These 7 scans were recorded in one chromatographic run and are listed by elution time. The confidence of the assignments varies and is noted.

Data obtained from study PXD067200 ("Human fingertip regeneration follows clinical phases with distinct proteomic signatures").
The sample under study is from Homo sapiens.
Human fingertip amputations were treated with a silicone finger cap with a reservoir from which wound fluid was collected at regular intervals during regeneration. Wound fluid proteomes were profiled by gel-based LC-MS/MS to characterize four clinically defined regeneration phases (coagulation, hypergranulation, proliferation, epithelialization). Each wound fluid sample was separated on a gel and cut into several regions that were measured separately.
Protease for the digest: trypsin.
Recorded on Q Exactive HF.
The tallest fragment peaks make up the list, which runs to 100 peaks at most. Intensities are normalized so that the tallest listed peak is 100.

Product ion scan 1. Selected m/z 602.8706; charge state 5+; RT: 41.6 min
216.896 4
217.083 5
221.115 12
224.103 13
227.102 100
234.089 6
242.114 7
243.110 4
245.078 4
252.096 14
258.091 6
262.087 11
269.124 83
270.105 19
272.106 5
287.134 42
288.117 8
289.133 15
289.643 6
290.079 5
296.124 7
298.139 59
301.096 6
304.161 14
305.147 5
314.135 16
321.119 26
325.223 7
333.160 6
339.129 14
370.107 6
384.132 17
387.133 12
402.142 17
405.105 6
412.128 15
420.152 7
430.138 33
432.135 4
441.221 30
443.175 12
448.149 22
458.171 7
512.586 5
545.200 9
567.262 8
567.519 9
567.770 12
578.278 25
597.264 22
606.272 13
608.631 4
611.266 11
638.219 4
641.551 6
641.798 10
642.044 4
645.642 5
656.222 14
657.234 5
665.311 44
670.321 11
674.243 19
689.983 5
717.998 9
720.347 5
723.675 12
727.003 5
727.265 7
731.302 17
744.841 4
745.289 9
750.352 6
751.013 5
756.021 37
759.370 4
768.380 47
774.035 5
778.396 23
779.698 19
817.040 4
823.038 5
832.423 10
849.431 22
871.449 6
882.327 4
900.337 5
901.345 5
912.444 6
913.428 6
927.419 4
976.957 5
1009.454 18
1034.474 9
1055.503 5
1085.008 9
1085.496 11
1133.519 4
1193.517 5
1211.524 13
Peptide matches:
- EGTC(+57.02)PEAPTDEC(+57.02)KPVKW(+15.99)C(+57.02)ALSHHER (confidence 0.90)
Peaks accounted for: 227.10 (int(PE)), 298.14 (int(PEA)), 768.38 (y12++), 665.31 (y5), 287.13 (y2-NH3), 756.02 (y18+++), 430.14 (b4-H2O), 441.22 (y3), 578.28 (y4), 778.40 (y6), 849.43 (y7), 597.26 (y9-H2O++), 448.15 (b4), 270.11 (b3-H2O), 779.70 (y19+++), 674.24 (b6), 1009.45 (y8), 731.30 (int(PTDEC(+57.02)K)), 314.14 (int(PTD)), 289.13 (int(C(+57.02)K)), 304.16 (y2), 1211.52 (y9), 606.27 (y9++), 443.18 (int(PTDE)), 723.68 (y17+++), 221.12 (y3++), 387.13 (int(C(+57.02)PE)), 611.27 (int(PEAPTD)), 262.09 (int(TC(+57.02))), 670.32 (y10++), 832.42 (y13++), 1034.47 (y16++), 745.29 (b7), 1085.01 (y17++), 545.20 (b5), 288.12 (b3), 458.17 (int(C(+57.02)PEA)), 296.12 (int(PTD-H2O)), 420.15 (a4), 325.22 (int(KPV)), 727.27 (b7-H2O), 405.11 (int(DEC(+57.02))), 258.09 (int(C(+57.02)P)), 912.44 (y14++), 333.16 (y5++), 234.09 (int(TC(+57.02)-CO)), 289.64 (y4++), 689.98 (y16+++), 512.59 (y12+++), 1193.52 (y9-H2O), 290.08 (int(EC(+57.02))), 217.08 (int(TD)), 976.96 (y15++), 1133.52 (y18++), 759.37 (y12-H2O++), 245.08 (int(DE)), 608.63 (y14+++)

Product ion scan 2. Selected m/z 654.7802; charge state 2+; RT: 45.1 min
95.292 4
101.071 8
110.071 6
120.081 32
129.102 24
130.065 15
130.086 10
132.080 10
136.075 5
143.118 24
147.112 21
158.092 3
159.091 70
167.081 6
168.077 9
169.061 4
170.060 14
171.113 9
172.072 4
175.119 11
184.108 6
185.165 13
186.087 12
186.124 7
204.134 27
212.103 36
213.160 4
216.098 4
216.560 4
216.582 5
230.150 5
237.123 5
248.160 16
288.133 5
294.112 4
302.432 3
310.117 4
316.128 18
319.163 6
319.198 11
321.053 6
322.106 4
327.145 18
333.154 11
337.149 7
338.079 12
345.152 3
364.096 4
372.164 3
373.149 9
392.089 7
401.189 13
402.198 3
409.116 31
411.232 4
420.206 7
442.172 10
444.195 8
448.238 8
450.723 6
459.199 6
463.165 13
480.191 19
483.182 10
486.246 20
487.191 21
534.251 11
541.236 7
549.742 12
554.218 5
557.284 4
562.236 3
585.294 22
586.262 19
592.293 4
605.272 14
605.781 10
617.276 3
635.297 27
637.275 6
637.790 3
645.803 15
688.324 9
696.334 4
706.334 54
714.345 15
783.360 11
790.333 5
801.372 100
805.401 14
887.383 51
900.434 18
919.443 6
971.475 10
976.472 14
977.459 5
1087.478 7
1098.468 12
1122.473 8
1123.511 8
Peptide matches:
- WC(+47.98)AVSEHEATK (confidence 0.90)
Peaks accounted for: 801.37 (y7), 159.09 (W immonium), 409.12 (b3), 129.10 (y1-H2O), 585.29 (y5), 147.11 (y1), 486.25 (y9++), 900.43 (y8), 248.16 (y2), 714.35 (y6), 401.19 (y7++), 338.08 (b2), 319.20 (y3), 783.36 (y7-H2O), 130.09 (y1-NH3), 483.18 (int(SEHE)), 971.48 (y9), 448.24 (y4), 1122.47 (y10), 110.07 (H immonium), 450.72 (y8++), 230.15 (y2-H2O), 696.33 (y6-H2O), 322.11 (int(C(+47.98)AV))

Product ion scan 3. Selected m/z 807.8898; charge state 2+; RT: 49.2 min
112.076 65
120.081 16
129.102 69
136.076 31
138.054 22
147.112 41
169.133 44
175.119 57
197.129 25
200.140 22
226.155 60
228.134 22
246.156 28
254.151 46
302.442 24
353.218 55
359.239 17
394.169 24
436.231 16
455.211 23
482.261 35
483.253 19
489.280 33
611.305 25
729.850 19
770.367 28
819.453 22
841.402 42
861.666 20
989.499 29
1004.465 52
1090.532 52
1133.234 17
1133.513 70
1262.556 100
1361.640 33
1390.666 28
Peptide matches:
- K(+27.99)PVEEYANC(+57.02)HLAR (confidence 0.85)
Peaks accounted for: 1262.56 (y10), 1133.51 (y9), 129.10 (a1), 226.16 (a2), 175.12 (y1), 353.22 (b3), 1004.47 (y8), 254.15 (b2), 169.13 (int(PV-CO)), 841.40 (y7), 482.26 (b4), 1361.64 (y11), 136.08 (Y immonium), 770.37 (y6), 246.16 (y2), 611.31 (b5), 197.13 (int(PV)), 455.21 (int(PVEE)), 729.85 (y12++), 359.24 (y3)

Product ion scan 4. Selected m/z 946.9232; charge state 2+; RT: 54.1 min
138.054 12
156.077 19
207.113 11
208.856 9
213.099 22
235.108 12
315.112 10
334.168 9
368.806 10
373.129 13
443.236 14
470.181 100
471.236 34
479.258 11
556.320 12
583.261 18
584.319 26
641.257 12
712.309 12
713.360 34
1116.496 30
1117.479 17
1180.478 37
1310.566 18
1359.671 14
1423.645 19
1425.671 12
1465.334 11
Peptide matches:
- SFVHLEPM(+15.99)SHELPC(+57.02)GH (confidence 0.85)
- SFVHLEPMSH(+15.99)ELPC(+57.02)GH (confidence 0.05)
The doubt is over which residue is modified.
Peaks accounted for for the leading candidate: 470.18 (y4), 1180.48 (y10), 713.36 (b6), 471.24 (b4), 1116.50 (y10-CH4SO), 584.32 (b5), 213.10 (y2), 1423.65 (b12), 156.08 (y1), 583.26 (y5), 1310.57 (b11), 443.24 (a4), 1359.67 (b12-CH4SO), 373.13 (y3), 712.31 (y6), 556.32 (a5), 235.11 (b2), 479.26 (int(VHLE)), 207.11 (a2), 315.11 (int(PC(+57.02)G))

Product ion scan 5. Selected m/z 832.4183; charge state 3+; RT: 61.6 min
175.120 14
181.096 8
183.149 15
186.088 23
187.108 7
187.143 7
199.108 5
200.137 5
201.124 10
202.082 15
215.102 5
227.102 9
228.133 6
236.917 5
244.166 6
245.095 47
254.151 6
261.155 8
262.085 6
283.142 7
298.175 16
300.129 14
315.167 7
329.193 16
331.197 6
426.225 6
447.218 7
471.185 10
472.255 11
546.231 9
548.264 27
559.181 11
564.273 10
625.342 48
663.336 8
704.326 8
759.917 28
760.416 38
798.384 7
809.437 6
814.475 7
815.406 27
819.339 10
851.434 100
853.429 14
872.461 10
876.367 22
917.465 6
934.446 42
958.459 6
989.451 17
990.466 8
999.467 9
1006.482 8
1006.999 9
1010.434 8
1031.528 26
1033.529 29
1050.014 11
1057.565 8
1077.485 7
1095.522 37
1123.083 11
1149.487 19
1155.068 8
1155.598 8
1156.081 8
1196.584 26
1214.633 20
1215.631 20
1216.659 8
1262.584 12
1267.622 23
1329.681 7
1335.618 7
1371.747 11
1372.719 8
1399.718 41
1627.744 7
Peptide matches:
- GQPLSPEK(+42.01)YVTSAPM(+15.99)PEPQAPGR (confidence 0.35)
Peaks accounted for: 851.43 (y8), 625.34 (y6), 1095.52 (y10), 548.26 (y10++), 1031.53 (y10-CH4SO), 186.09 (b2), 298.18 (int(PLS)), 329.19 (y3), 175.12 (y1), 1007.00 (y18++), 1155.60 (y21++), 283.14 (b3), 1627.74 (b15-NH3), 1329.68 (b12), 958.46 (y17++), 426.23 (y8++)

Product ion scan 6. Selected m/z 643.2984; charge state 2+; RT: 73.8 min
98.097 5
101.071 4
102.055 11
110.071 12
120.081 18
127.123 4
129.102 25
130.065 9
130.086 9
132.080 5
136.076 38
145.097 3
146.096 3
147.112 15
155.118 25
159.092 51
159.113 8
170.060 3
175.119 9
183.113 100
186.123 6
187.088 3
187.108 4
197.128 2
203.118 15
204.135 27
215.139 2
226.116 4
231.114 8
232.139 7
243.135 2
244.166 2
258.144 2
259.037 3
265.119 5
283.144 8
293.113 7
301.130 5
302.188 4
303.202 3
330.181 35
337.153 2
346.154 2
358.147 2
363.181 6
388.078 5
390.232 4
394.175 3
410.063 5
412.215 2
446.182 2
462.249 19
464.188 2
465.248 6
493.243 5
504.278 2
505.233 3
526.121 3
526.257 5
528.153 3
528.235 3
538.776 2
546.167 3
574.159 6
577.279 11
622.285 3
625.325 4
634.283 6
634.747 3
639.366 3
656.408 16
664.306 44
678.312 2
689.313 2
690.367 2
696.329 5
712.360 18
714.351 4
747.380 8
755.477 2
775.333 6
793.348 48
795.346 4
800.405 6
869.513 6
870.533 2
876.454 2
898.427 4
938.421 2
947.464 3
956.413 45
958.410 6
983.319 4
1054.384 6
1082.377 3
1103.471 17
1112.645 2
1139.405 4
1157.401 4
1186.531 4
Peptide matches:
- (+26.02)-VGFYESDVMGR (confidence 0.85)
Peaks accounted for: 183.11 (b2), 793.35 (y7), 956.41 (y8), 664.31 (y6), 136.08 (Y immonium), 330.18 (b3), 155.12 (a2), 462.25 (y4), 120.08 (F immonium), 1103.47 (y9), 577.28 (y5), 102.06 (E immonium), 175.12 (y1), 231.11 (int(VM)), 293.11 (int(YE)), 232.14 (y2), 775.33 (y7-H2O), 465.25 (a4), 363.18 (y3), 493.24 (b4), 98.10 (a1), 265.12 (int(YE-CO)), 302.19 (a3), 622.29 (b5), 346.15 (y3-NH3)

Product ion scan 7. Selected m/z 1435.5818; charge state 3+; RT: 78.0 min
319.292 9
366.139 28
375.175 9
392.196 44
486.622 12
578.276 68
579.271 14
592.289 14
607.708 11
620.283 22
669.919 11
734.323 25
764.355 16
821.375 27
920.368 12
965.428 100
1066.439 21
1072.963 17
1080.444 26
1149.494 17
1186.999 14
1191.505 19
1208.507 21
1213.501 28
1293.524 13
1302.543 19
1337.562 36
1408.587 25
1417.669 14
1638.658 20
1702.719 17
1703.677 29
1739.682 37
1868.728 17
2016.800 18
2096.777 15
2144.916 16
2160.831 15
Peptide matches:
- FFTSHNGM(+15.99)QFSTWDNDNDKFEGNC(+57.02)AEQDGSGWWMNK as its M+1 isotope (confidence 0.95)
Peaks accounted for: 965.43 (y8), 578.28 (y4), 392.20 (y3), 1739.68 (y15), 1337.56 (y11), 1213.50 (b10), 821.38 (y6), 1080.44 (y9), 1408.59 (y12), 734.32 (b6), 620.28 (b5), 1066.44 (b9), 1208.51 (y10), 1191.51 (y10-NH3), 1302.54 (b22-H2O++), 1868.73 (y16), 764.36 (y5), 2160.83 (b18), 592.29 (a5), 1187.00 (y20++), 920.37 (b8-H2O), 375.18 (y3-NH3)